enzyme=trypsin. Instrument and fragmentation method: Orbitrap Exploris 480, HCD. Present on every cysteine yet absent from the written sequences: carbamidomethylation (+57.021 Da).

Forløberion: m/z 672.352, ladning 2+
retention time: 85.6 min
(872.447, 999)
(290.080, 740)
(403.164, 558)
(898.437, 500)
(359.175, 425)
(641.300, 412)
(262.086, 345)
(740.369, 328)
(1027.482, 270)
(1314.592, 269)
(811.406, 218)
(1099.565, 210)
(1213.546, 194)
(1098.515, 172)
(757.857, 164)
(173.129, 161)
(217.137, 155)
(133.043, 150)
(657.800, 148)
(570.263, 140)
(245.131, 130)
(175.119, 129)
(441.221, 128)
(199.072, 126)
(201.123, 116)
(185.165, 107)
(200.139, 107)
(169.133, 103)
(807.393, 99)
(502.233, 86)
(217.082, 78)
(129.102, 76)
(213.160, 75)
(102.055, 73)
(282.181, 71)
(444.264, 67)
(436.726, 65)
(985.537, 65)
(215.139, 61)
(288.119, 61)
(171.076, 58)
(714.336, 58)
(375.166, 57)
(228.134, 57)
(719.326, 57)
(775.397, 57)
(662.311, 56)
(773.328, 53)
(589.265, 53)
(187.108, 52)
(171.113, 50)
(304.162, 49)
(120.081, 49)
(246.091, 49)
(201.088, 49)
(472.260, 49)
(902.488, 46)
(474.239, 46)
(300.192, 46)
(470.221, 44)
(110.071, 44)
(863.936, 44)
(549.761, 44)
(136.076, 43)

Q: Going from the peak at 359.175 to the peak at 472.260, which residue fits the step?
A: Gap 113.085: leucine or isoleucine (L/I), residue mass 113.084.

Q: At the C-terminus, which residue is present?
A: Arginine, R.

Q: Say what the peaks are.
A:
- 872.447: y8
- 359.175: b3
- 1099.565: y10
- 217.137: a2
- 245.131: b2
- 175.119: y1
- 102.055: imm(E)
- 444.264: a4
- 436.726: y8++
- 985.537: y9
- 775.397: y7
- 662.311: y6
- 472.260: b4

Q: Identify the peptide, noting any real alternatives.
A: {"LMNLPITEEGAR": "high"}
Another precursor seems to contribute: CELVSITDAESAVAEHER, 3+, precursor 672.65. Ions: b2 290.080, y2 304.162, b3 403.164, y3 441.221, b4 502.233, y4 570.263, b5 589.265, y5 641.300, y6 740.369, y7 811.406, y8 898.437, y9 1027.482, y10 1098.515, y11 1213.546, y12 1314.592